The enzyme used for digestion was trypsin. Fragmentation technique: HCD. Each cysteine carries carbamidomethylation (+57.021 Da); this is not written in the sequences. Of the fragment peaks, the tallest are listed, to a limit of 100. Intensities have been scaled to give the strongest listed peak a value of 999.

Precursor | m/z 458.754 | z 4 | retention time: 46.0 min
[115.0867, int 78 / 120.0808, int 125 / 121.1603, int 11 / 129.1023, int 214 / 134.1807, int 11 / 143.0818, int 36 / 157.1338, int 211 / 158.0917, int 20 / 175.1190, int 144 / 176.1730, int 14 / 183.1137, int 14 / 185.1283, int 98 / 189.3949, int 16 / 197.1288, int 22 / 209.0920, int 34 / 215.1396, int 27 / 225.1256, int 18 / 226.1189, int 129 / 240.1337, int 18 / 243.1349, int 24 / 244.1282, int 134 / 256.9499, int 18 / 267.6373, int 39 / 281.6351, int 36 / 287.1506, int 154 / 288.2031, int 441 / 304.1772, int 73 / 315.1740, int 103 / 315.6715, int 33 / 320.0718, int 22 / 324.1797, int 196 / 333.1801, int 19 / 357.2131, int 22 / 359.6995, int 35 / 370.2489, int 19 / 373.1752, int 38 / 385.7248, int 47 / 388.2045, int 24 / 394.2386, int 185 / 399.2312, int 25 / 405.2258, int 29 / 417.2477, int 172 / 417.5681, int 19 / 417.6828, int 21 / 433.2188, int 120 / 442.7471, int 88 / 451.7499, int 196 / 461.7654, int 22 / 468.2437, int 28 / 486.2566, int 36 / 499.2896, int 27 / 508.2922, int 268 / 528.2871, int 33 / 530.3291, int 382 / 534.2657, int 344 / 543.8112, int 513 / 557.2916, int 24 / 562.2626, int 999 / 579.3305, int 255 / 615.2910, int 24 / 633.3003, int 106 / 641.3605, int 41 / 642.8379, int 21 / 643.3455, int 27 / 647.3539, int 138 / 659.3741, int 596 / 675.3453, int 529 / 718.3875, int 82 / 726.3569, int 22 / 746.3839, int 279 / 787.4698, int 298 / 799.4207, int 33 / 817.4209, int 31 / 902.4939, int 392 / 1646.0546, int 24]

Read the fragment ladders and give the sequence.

Neutral precursor mass: 1830.987 Da, from m/z 458.754 at charge 4+.

The y ladder begins at 19.018 (water plus a proton) and is read from the C-terminus:
y1 175.1190: +156.1012 = R
y2 288.2031: +113.0841 = L/I
y3 417.2477: +129.0446 = E
y4 530.3291: +113.0814 = L/I
y5 659.3741: +129.0450 = E
y6 787.4698: +128.0957 = K
y7 902.4939: +115.0241 = D
The whole peptide (MH+) lies 929.50 above the last y ion, matching a gap, left open

The b-ion series, read from the N-terminus, with a start of 1.007 (one proton):
b2 304.1772: +303.1699 = a gap, perhaps F + R
b3 433.2188: +129.0416 = E
b4 562.2626: +129.0438 = E
b5 675.3453: +113.0827 = L/I
b6 746.3839: +71.0386 = A
b7 817.4209: +71.0370 = A

Given the precursor mass, the b ion at 817.4209 and the y ion at 902.4939 break bonds that are 113.09 apart: L/I

So far the sequence reads <gap 303.1699>EELAALDKELELR, with masses in place of the unread parts. Read L as L or I.

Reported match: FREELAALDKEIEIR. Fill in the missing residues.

303.1699: FR, 303.170 by calculation
The whole peptide comes to 1830.984 Da, against 1830.987 measured.

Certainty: high, 99%
Interpreted peaks: {"b4": 562.2626, "y5": 659.3741, "b5": 675.3453, "y9++": 543.8112, "y2": 288.2031, "y7": 902.4939, "y4": 530.3291, "a4": 534.2657, "y6": 787.4698, "b6": 746.3839, "y8++": 508.2922, "y10++": 579.3305, "internal LA-CO": 157.1338, "y7++": 451.7499, "y6++": 394.2386, "y3": 417.2477, "b2-NH3": 287.1506, "y1": 175.1190, "a5": 647.3539, "internal DK": 244.1282, "imm(F)": 120.0808, "b3": 433.2188, "internal LA": 185.1283, "y7-H2O++": 442.7471, "a6": 718.3875, "internal AA-CO": 115.0867, "b2": 304.1772, "y6-NH3++": 385.7248, "y5-H2O": 641.3605, "internal DKE": 373.1752, "b4++": 281.6351, "internal AA": 143.0818, "internal LDKE": 486.2566, "b7": 817.4209, "a3": 405.2258, "y8-H2O++": 499.2896, "internal EL-CO": 215.1396, "b11-H2O++ M+1": 643.3455, "y3-H2O": 399.2312, "internal EL": 243.1349, "internal LDK": 357.2131, "b11-H2O++": 642.8379, "y1-NH3": 158.0917, "internal EL-H2O": 225.1256}